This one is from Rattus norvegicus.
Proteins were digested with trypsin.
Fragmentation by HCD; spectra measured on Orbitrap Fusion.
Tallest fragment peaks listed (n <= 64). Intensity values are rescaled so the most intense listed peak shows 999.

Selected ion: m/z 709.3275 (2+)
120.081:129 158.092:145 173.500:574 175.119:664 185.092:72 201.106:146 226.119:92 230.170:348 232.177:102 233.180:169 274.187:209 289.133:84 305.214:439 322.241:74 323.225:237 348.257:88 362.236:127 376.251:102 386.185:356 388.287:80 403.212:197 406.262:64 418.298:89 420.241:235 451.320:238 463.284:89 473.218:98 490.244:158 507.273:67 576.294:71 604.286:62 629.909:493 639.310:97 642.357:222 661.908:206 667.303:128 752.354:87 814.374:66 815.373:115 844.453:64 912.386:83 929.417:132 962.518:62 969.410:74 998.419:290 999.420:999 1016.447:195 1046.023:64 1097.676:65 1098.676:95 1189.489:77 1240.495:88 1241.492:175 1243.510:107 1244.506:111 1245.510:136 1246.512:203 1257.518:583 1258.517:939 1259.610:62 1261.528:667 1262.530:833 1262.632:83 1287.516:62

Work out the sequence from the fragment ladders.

Precursor at m/z 709.3275 and 2+, hence neutral mass 1416.640 Da.

We read the y series from the C-terminus, starting from water plus a proton (19.018):
y1 175.119: +156.101 = R
y3 403.212: +228.093 = a gap that may be D + L/I, or E + V, or M + P, or N + N (this step gives no order)
y4 490.244: +87.032 = S
y5 604.286: +114.042 = N
y 998.419: +394.133 = a gap, not read here
Between the last y ion and the whole peptide (MH+): 419.23 = D with the terminal +304.21

b ladder, starting at 1.007 for a proton, read from the N-terminus:
b1 420.241: +419.234 = D with the terminal +304.21
b2 507.273: +87.032 = S
b3 667.303: +160.030 = C(+57.02)
b4 814.374: +147.071 = F

What the steps support is [+304.2071]-DSC[+57.0215]FNS[gap 228.093]R; they leave the rest open.

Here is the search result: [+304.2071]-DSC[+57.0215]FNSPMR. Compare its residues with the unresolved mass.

The gap of 228.093 is PM, calculated 228.093.
Total: 1416.645 Da calculated, 1416.640 Da from the precursor.

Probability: 99%
Fragment assignments:
mz,ion
120.081,imm(F)
158.092,y1-NH3
175.119,y1
289.133,y2-NH3
305.214,cleaved tag
386.185,y3-NH3
403.212,y3
420.241,b1
473.218,y4-NH3
490.244,y4
507.273,b2
604.286,y5
639.310,a3
667.303,b3
814.374,b4
998.419,y8